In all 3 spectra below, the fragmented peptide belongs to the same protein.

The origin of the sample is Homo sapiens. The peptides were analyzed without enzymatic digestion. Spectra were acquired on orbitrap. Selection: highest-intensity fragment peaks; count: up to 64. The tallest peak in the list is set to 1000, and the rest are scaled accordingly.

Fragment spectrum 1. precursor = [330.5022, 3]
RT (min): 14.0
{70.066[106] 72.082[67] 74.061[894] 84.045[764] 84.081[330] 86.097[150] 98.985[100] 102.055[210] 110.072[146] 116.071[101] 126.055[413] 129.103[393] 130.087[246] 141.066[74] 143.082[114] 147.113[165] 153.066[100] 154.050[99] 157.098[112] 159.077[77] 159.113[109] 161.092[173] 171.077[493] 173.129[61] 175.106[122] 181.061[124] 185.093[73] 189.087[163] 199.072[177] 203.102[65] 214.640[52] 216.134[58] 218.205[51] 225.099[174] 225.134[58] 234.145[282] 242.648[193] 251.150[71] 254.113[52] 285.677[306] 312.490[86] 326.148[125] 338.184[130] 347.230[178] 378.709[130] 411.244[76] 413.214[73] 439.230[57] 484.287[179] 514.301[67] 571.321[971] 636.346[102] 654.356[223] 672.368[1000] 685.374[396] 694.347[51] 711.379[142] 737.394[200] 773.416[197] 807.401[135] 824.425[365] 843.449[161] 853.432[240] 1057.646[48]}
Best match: ESTTSHISK
ID confidence: almost certain, 99%
Fragment matches: 147.113 [y1]; 74.061 [y1^2]; 234.145 [y2]; 347.230 [y3]; 484.287 [y4]; 242.648 [y4^2]; 571.321 [y5]; 672.368 [y6]; 773.416 [y7]; 129.103 [y1-18]; 130.087 [y1-17]; 216.134 [y2-18]; 654.356 [y6-18]; 199.072 [b2-18]; 102.055 [a1]; 189.087 [a2]; 185.093 [internal TT-18]; 203.102 [internal TT]; 225.099 [internal SH]; 251.150 [internal HI]; 326.148 [internal TSH]; 338.184 [internal SHI]; 439.230 [internal TSHI]; 84.045 [Imm-E-18]; 84.081 [Imm-K-17]; 86.097 [Imm-L/I]; 110.072 [Imm-H]

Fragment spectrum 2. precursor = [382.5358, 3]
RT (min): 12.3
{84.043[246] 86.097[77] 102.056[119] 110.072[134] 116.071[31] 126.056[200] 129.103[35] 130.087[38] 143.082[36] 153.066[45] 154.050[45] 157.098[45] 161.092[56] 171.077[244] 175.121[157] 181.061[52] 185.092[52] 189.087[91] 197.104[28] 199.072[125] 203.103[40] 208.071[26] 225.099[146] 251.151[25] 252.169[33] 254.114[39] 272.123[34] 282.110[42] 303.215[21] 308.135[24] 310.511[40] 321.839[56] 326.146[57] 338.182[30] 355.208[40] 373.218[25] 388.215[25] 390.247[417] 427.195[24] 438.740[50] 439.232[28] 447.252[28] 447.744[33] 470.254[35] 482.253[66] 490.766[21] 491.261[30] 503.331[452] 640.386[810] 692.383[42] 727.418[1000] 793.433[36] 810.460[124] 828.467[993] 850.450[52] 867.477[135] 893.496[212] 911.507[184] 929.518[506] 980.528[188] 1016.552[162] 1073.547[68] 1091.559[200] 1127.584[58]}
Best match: ESTTSHISKR
ID confidence: almost certain, 99%
Fragment matches: 175.121 [y1]; 303.215 [y2]; 390.247 [y3]; 503.331 [y4]; 252.169 [y4^2]; 640.386 [y5]; 727.418 [y6]; 828.467 [y7]; 929.518 [y8]; 310.511 [y8^3]; 1016.552 [y9]; 373.218 [y3-17]; 355.208 [y6-18^2]; 810.460 [y7-18]; 911.507 [y8-18]; 199.072 [b2-18]; 102.056 [a1]; 189.087 [a2]; 185.092 [internal TT-18]; 197.104 [internal SH-28]; 203.103 [internal TT]; 225.099 [internal SH]; 251.151 [internal HI]; 308.135 [internal TSH-18]; 326.146 [internal TSH]; 338.182 [internal SHI]; 427.195 [internal TTSH]; 439.232 [internal TSHI]; 84.043 [Imm-E-18]; 86.097 [Imm-L/I]; 110.072 [Imm-H]

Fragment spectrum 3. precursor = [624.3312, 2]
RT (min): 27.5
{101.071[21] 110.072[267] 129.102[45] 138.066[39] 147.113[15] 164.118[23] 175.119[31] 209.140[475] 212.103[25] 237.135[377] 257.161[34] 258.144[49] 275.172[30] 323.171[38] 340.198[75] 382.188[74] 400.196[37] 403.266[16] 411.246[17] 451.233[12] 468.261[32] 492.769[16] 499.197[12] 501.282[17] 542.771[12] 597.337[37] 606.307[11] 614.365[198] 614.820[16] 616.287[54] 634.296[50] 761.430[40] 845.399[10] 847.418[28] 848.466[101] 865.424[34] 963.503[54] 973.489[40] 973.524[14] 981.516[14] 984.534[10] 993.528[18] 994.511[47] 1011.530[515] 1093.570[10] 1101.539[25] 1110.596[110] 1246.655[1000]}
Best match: HVYSFPNKQK
ID confidence: almost certain, 99%
Fragment matches: 147.113 [y1]; 275.172 [y2]; 403.266 [y3]; 614.365 [y5]; 761.430 [y6]; 848.466 [y7]; 1011.530 [y8]; 1110.596 [y9]; 237.135 [b2]; 400.196 [b3]; 634.296 [b5]; 845.399 [b7]; 973.489 [b8]; 1101.539 [b9]; 129.102 [y1-18]; 257.161 [y2-18]; 258.144 [y2-17]; 597.337 [y5-17]; 993.528 [y8-18]; 994.511 [y8-17]; 1093.570 [y9-17]; 382.188 [b3-18]; 616.287 [b5-18]; 542.771 [b9-17^2]; 209.140 [a2]; 606.307 [a5]; 212.103 [internal PN]; 340.198 [internal PNK]; 468.261 [internal PNKQ]; 101.071 [Imm-Q]; 110.072 [Imm-H]

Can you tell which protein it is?
Paxillin (PXN, P49023).

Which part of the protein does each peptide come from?
ESTTSHISK (12-20), ESTTSHISKR (12-21), HVYSFPNKQK (116-125).

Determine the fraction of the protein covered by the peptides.
Residues covered: 20; residues in the protein: 591; coverage: 3%.